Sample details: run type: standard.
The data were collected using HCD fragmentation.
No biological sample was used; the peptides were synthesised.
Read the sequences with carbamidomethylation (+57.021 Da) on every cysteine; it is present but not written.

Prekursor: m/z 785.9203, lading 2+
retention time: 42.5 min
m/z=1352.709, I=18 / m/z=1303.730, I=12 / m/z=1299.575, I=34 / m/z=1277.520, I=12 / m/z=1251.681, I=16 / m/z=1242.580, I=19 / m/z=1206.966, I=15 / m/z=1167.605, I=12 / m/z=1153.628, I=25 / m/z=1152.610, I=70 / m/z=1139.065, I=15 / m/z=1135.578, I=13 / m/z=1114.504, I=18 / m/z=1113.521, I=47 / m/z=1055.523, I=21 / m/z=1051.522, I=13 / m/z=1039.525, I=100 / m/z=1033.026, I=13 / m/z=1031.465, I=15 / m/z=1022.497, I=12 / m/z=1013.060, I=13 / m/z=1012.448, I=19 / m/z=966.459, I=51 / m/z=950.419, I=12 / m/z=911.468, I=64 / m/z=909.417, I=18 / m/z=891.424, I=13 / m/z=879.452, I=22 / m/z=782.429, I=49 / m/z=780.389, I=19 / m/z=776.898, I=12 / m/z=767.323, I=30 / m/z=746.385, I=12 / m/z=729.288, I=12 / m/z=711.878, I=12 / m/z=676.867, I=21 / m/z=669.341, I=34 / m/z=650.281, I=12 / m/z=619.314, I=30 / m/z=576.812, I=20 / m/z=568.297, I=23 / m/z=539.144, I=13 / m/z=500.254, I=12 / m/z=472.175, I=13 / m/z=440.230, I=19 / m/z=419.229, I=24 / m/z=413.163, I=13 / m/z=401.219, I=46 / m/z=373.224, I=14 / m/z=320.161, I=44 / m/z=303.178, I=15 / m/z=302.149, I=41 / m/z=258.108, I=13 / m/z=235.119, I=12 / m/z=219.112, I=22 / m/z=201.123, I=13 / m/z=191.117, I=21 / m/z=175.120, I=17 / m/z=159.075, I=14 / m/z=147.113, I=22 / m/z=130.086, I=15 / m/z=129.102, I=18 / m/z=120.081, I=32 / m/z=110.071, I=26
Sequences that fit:
  AFTVLQELTQHQR (prob. 99%)
PTMs: none
Intensity explained: 52%
Observed mass: 1569.826 Da
Peak assignments:
175.120,y1
303.178,y2
440.230,y3
568.297,y4
669.341,y5
782.429,y6
911.468,y7
1039.525,y8
1152.610,y9
576.812,y9++
1251.681,y10
1352.709,y11
676.867,y11++
219.112,b2
320.161,b3
419.229,b4
1022.497,y8-NH3
1135.578,y9-NH3
302.149,b3-H2O
401.219,b4-H2O
191.117,a2
201.123,internal-TV
258.108,internal-QE
110.071,imm H
120.081,imm F